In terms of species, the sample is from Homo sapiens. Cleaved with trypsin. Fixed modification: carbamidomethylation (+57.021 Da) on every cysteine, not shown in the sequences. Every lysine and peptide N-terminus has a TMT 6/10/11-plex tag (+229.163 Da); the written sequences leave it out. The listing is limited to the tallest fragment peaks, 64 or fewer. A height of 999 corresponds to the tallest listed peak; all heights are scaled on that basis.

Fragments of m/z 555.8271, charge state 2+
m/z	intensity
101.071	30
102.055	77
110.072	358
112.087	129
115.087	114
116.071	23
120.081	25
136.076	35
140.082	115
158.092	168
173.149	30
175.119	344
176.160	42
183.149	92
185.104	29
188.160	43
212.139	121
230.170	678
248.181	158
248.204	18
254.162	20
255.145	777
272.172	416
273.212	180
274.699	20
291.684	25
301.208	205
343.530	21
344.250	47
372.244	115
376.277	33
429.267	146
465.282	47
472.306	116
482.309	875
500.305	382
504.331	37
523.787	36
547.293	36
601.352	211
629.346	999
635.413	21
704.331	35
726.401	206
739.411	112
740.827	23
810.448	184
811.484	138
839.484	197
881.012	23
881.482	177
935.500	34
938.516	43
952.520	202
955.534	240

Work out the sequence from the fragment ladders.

Precursor record: m/z 555.8271 | charge 2+ | neutral mass 1109.640 Da.

y fragments, read from the C-terminus, starting with one water and one proton (19.018):
y1 175.119: +156.101 = R
y2 272.172: +97.053 = P
y4 482.309: +210.137 = perhaps L/I + P (order unknown)
y 739.411: +257.102 = perhaps A + W, or C(+57.02) + P, or E + Q (order unknown)
y 810.448: +71.037 = A
Last y -> MH+ (whole peptide): 300.20 = A with the terminal +229.16

b series read N-terminus first; origin at a proton (1.007):
b1 301.208: +300.201 = A with the terminal +229.16
b2 372.244: +71.036 = A
b3 429.267: +57.023 = G
b4 500.305: +71.038 = A
b5 629.346: +129.041 = E
b6 726.401: +97.055 = P
b7 839.484: +113.083 = L/I
(MH+ - H2O) less the final b ion: 253.15 = perhaps P + R (order unknown)

The matching peptide is AAGAEPLPR; 1109.640 Da is its calculated mass. Caveat: nothing in these steps tells L from I.

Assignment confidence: 0.99
Labelled peaks:
* 102.055 = Imm-E
* 112.087 = Imm-R-NH3
* 158.092 = y1-NH3
* 175.119 = y1
* 230.170 = cleaved tag
* 254.162 = y2-H2O
* 255.145 = y2-NH3
* 272.172 = y2
* 273.212 = a1
* 301.208 = b1
* 344.250 = a2
* 372.244 = b2
* 429.267 = b3
* 465.282 = y4-NH3
* 472.306 = a4
* 482.309 = y4
* 500.305 = b4
* 601.352 = a5
* 629.346 = b5
* 726.401 = b6
* 739.411 = y7
* 810.448 = y8
* 811.484 = a7
* 839.484 = b7